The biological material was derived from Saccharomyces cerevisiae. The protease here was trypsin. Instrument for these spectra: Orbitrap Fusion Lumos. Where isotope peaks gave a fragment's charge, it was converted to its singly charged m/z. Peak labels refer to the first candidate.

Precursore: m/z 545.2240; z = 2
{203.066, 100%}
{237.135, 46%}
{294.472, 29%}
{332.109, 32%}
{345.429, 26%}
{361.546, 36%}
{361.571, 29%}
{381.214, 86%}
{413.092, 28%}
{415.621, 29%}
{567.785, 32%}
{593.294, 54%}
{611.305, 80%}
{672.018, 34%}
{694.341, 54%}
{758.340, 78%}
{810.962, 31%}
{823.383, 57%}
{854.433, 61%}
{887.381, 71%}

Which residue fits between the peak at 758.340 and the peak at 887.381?
The two peaks differ by 129.041; this matches glutamate (E), residue mass 129.043.

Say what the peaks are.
[(381.214, "y3+"), (611.305, "y5+"), (758.340, "y6+"), (887.381, "y7+"), (203.066, "b2+"), (332.109, "b3+"), (593.294, "y5-H2O+"), (694.341, "y6-CH4SO+"), (823.383, "y7-CH4SO+")]

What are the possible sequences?
SDEM[+15.9949]TESFK (prob. 0.99)

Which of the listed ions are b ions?
b2 and b3.

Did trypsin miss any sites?
No, none.

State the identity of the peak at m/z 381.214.
Peak at m/z 381.214, assigned y3+: the last 3 residues (SFK), charge 1+.